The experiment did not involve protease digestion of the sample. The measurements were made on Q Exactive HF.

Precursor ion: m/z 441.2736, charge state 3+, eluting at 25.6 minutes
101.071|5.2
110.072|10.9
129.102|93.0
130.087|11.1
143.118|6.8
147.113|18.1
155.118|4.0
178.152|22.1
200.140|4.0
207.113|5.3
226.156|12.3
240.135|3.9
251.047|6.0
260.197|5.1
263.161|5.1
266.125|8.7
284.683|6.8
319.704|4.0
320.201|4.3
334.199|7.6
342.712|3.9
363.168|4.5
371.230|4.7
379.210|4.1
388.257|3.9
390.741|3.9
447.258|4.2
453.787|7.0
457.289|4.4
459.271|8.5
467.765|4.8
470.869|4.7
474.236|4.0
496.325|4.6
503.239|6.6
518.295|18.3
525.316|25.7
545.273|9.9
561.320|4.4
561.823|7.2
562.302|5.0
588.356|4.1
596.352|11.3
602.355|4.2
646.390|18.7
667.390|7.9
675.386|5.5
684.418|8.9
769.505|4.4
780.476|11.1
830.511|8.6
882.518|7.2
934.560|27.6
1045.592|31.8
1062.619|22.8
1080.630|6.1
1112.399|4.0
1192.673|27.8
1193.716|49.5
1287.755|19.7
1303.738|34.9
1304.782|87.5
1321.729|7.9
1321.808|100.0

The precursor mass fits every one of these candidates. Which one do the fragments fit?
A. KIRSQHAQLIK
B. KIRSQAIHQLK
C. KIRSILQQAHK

KIRSQAIHQLK, candidate B. Matched ions (b and y): 6 for A, 13 for B and 4 for C.

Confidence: 0.99
Fragment ions:
immonium Q 101.071
immonium H 110.072
y1-H2O+ 129.102
y1-NH3+ 130.087
y1+ 147.113
y2+ 260.197
y4++ 263.161
y5++ 319.704
b6-NH3++ 334.199
b6++ 342.712
y3-NH3+ 371.230
IHQ internal 379.210
y3+ 388.257
b7-NH3++ 390.741
b8-NH3++ 459.271
y4+ 525.316
b10++ 588.356
b5-NH3+ 596.352
b6-NH3+ 667.390
b6+ 684.418
b7-NH3+ 780.476
b8+ 934.560
b9-NH3+ 1045.592
b9+ 1062.619
y9+ 1080.630
y10+ 1193.716
precursor+ 1321.808